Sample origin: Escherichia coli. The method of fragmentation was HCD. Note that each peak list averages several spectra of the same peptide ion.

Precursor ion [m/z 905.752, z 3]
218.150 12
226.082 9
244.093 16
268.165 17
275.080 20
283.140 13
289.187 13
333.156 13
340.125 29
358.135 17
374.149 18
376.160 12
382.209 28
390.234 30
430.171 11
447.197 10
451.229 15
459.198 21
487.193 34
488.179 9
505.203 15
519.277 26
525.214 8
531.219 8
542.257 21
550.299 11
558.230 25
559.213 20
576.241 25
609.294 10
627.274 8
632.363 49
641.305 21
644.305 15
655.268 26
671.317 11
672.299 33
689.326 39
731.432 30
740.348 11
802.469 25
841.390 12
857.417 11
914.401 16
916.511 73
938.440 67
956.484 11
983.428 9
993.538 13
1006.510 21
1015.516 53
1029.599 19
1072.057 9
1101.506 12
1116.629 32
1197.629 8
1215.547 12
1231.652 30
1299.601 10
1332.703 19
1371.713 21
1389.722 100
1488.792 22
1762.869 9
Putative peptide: QVSGMEYTLC(+57.02)N(+0.98)SFGFGGTNGSLIFK
How sure: tentative
Alternatives: n/a
Peaks accounted for: y(10) (993.538) | y(12) (1197.629) | y(3)-NH3 (390.234)